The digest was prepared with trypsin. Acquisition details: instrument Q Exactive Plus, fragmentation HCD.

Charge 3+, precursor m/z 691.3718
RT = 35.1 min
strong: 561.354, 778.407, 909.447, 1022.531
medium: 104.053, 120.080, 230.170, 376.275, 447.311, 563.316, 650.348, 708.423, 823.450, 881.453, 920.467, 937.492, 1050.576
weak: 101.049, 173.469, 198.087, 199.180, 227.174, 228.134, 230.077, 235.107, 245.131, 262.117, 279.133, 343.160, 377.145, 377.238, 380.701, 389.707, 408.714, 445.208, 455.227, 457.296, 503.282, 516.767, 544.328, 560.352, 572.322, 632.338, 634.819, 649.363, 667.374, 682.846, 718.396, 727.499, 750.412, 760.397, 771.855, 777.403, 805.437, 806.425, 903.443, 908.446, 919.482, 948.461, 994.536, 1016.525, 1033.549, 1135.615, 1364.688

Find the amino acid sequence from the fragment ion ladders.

The precursor ion (m/z 691.3718, charge 3+) has a neutral mass of 2071.094 Da.

y series, C-terminal residue first, counted from water plus a proton (19.018):
y1 376.275: +357.257 = K(+229.16)
y2 447.311: +71.036 = A
y3 561.354: +114.043 = N
y4 708.423: +147.069 = F
y5 823.450: +115.027 = D
y6 937.492: +114.042 = N
y7 1050.576: +113.084 = L/I
MH+ exceeds the last y ion by 1021.52, corresponding to residues left unassigned

b series, read from the N-terminus, starting from a proton (1.007):
b1 377.238: +376.231 = F with the terminal +229.16
b2 563.316: +186.078 = W
b3 650.348: +87.032 = S
b4 778.407: +128.059 = Q
b5 909.447: +131.040 = M
b6 1022.531: +113.084 = L/I
b7 1135.615: +113.084 = L/I
b9 1364.688: +229.073 = a gap consistent with D + N

The peptide comes out as [TMT6plex]-FWSQMLLNDFNAK[TMT6plex], calculated mass 2071.097 Da. The masses do not tell L from I, so that choice is not read from the ladders.

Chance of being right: 99%
Annotated peaks: 104.053 immonium M, 120.080 immonium F, 199.180 int. LL-CO, 227.174 int. LL, 228.134 int. LN, 230.077 int. ND, 230.170 cleaved tag, 245.131 int. ML, 262.117 int. FN, 343.160 int. LND, 376.275 y1, 377.145 int. NDF, 377.238 b1, 447.311 y2, 544.328 y3-NH3, 561.354 y3, 563.316 b2, 632.338 b3-H2O, 650.348 b3, 708.423 y4, 750.412 a4, 760.397 b4-H2O, 778.407 b4, 805.437 y5-H2O, 806.425 y5-NH3, 823.450 y5, 881.453 a5, 909.447 b5, 919.482 y6-H2O, 920.467 y6-NH3, 937.492 y6, 994.536 a6, 1022.531 b6, 1033.549 y7-NH3, 1050.576 y7, 1135.615 b7, 1364.688 b9